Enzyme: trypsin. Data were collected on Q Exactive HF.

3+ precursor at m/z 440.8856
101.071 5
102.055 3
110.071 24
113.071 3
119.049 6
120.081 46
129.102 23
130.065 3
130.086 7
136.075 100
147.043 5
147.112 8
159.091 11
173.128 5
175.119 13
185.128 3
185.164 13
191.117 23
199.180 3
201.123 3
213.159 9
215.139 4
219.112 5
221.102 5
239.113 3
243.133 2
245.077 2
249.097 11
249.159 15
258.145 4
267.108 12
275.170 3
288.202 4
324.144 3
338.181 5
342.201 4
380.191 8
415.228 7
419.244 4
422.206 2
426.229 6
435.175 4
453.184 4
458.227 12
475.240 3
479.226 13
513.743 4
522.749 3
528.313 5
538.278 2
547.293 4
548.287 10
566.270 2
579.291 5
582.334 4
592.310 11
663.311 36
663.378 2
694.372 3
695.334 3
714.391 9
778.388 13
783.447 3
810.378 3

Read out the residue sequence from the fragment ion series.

The precursor ion (m/z 440.8856, charge 3+) has a neutral mass of 1319.635 Da.

Stepping through the y ions from the C-terminus, beginning from water plus a proton (19.018):
y1 147.112: +128.094 = K
y2 275.170: +128.058 = Q
y3 422.206: +147.036 = M(+15.99)
y4 479.226: +57.020 = G
y5 592.310: +113.084 = L/I
y6 778.388: +186.078 = W
Delta (MH+ - last y): 542.25 = an open gap

The steps fix [gap 542.25]WLGM(+15.99)QK, where a mass stands for residues that they leave open. Leu and Ile weigh the same, so both are written L.

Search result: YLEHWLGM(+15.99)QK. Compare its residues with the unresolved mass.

- YLEH: calculated 542.249, observed 542.25
Calculated mass 1319.633 Da; observed 1319.635 Da.

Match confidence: 0.99
Fragment assignments:
147.11 → y(1)
275.17 → y(2)
422.21 → y(3)
479.23 → y(4)
592.31 → y(5)
778.39 → y(6)
458.23 → y(7)++
522.75 → y(8)++
579.29 → y(9)++
129.10 → y(1)-H2O
130.09 → y(1)-NH3
258.15 → y(2)-NH3
415.23 → y(4)-CH4SO
528.31 → y(5)-CH4SO
714.39 → y(6)-CH4SO
426.23 → y(7)-CH4SO++
513.74 → y(8)-H2O++
547.29 → y(9)-CH4SO++
249.16 → a(2)
215.14 → LE-CO internal
239.11 → EH-CO internal
243.13 → LE internal
249.10 → EH-H2O internal
267.11 → EH internal
324.14 → HW internal
380.19 → LEH internal
435.18 → EHW-H2O internal
453.18 → EHW internal
566.27 → LEHW internal
101.07 → Imm-Q
102.06 → Imm-E
110.07 → Imm-H
136.08 → Imm-Y
159.09 → Imm-W